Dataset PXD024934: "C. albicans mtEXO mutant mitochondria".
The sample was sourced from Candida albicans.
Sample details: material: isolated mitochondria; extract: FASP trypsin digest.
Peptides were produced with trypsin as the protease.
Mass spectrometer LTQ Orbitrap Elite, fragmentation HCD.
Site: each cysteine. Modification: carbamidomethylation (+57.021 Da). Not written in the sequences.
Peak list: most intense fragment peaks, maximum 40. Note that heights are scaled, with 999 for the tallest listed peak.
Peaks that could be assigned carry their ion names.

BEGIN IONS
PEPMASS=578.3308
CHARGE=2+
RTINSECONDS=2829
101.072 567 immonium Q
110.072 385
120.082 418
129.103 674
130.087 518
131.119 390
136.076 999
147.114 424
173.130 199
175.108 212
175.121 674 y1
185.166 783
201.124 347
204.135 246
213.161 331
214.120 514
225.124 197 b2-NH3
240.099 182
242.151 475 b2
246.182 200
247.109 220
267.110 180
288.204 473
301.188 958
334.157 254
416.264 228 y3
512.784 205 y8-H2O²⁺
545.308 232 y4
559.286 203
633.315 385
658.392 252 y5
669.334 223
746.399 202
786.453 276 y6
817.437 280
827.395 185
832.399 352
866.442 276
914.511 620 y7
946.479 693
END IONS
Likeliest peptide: IQQQLELQR
Confidence: almost certain
Molecular formula: C49H86N16O16 | Monoisotopic mass: 1154.6408 Da | Explained intensity: 24% | Backbone bonds with an ion: 6 of 8 | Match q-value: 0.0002 | Protein match: Sla2p (SLA2, A0A1D8PRF5) | Residues whose order the peaks leave open: I1-Q2, L7-Q8